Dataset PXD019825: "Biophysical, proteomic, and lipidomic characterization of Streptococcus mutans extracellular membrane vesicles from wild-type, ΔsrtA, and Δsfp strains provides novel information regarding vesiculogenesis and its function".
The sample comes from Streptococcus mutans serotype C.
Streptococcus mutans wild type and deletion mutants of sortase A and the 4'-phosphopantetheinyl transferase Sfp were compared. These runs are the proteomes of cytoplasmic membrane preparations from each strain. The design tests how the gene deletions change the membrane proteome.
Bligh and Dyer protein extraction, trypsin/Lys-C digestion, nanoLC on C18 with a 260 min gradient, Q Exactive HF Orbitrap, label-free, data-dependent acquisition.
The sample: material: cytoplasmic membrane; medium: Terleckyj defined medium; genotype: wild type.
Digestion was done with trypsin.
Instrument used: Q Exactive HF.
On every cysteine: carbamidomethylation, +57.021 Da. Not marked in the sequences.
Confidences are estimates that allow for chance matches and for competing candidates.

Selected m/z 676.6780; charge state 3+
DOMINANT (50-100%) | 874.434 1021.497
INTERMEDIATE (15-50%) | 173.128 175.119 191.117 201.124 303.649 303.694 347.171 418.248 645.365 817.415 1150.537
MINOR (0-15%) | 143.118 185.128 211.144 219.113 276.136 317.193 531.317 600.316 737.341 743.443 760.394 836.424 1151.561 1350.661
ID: AFQALFSLEFGGDNLTAAR
Posterior probability: 99%
Mods: none; Molecular formula: C92H138N24O28; Error: +0.5 ppm; Intensity explained: 73%; Cleavages seen: 11 of 18; Organism: Streptococcus mutans; Measured neutral mass: 2027.012 Da
What each peak is: 874.434 [y9], 1021.497 [y10], 817.415 [y8], 645.365 [y6], 175.119 [y1], 173.128 [int. SL-CO], 1150.537 [y11], 191.117 [a2], 347.171 [b3], 201.124 [int. SL], 760.394 [y7], 317.193 [y3], 276.136 [int. FQ], 219.113 [b2], 1350.661 [y13], 185.128 [int. AL]